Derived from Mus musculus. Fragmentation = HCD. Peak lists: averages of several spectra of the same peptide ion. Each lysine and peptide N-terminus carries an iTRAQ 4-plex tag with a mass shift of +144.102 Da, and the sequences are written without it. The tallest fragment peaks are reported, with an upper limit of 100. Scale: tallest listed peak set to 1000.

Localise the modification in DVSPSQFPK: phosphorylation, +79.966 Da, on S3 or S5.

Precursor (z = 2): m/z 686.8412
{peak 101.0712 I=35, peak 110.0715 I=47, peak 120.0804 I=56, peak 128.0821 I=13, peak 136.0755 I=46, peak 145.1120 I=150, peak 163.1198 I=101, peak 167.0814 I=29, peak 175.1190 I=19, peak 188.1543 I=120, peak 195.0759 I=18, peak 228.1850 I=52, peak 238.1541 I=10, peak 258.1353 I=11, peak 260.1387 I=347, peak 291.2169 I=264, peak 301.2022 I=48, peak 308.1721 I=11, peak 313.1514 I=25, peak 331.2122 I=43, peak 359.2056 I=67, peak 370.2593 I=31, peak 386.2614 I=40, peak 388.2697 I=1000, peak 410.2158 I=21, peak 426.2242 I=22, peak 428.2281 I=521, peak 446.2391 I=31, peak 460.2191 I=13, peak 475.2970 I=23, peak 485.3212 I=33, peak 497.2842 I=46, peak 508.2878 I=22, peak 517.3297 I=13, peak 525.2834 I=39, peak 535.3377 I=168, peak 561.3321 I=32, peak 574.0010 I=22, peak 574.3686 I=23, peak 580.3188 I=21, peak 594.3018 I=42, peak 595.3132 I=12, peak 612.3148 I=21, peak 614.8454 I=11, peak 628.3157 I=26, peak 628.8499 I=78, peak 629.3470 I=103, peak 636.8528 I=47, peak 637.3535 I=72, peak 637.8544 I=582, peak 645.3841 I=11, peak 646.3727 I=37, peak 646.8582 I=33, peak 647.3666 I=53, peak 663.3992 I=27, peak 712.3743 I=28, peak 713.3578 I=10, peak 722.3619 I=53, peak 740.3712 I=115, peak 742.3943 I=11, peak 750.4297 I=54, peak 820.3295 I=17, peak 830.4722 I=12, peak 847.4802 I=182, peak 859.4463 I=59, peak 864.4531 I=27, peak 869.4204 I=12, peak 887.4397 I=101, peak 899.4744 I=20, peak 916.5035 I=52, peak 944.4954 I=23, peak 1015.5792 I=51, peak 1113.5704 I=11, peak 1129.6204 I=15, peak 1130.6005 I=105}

There is a fit between y(5) at 750.4297 and y(6) at 847.4802 and S3, and none between y(5) at 750.4297 and y(6) at 847.4802 and S5. Answer: S3 (DVS(+79.97)PSQFPK).

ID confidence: very high
Labelled peaks: 291.2169 [y(1)] | 388.2697 [y(2)] | 535.3377 [y(3)] | 663.3992 [y(4)] | 750.4297 [y(5)] | 847.4802 [y(6)] | 260.1387 [b(1)] | 359.2056 [b(2)] | 370.2593 [y(2)-H2O] | 517.3297 [y(3)-H2O] | 645.3841 [y(4)-H2O] | 646.3727 [y(4)-NH3] | 916.5035 [y(7)-H3PO4] | 1015.5792 [y(8)-H3PO4] | 508.2878 [y(8)-H3PO4++] | 428.2281 [b(3)-H3PO4] | 525.2834 [b(4)-H3PO4] | 612.3148 [b(5)-H3PO4] | 740.3712 [b(6)-H3PO4] | 820.3295 [b(6)-H2O] | 887.4397 [b(7)-H3PO4] | 331.2122 [a(2)] | 637.8544 [precursor-H3PO4++] | 313.1514 [internal-PSQ] | 460.2191 [internal-PSQF] | 101.0712 [imm. Q] | 120.0804 [imm. F] | 145.1120 [cleaved tag]